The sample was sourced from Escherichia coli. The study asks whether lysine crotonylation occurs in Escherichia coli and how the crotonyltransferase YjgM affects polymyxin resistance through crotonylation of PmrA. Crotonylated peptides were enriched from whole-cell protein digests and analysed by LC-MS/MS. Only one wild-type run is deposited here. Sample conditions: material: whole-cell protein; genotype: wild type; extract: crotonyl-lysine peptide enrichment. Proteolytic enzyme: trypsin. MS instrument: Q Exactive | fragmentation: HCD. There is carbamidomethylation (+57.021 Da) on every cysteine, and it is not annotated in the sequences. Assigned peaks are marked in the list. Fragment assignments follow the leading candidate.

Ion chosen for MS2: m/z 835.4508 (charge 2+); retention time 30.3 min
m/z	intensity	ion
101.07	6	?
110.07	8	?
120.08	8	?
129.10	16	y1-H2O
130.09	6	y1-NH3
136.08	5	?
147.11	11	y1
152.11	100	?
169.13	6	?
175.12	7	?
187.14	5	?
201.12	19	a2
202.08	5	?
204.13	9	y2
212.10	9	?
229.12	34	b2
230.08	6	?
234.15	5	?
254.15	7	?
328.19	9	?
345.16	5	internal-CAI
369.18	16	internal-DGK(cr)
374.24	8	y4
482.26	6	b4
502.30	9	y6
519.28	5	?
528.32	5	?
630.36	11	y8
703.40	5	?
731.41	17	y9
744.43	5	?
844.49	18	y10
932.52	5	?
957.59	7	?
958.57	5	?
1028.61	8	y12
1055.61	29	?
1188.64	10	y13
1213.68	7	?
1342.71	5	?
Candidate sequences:
1. LDGK(cr)CAIITGAGAGIGK, probability 99%
Mods: crotonylation on K4; Elemental formula: C72H124N20O23S; Intensity explained: 44%; Backbone bonds with an ion: 10 of 16; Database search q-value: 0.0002; Source protein: 7alpha-hydroxysteroid dehydrogenase (hdhA, P0AET9); Residues: 9-25; Organism: Escherichia coli; Measured neutral mass: 1668.887 Da; Residues whose order the peaks leave open: L1-D2, G3-K4, A6-I7, G10-A11, G12-A13, G14-I15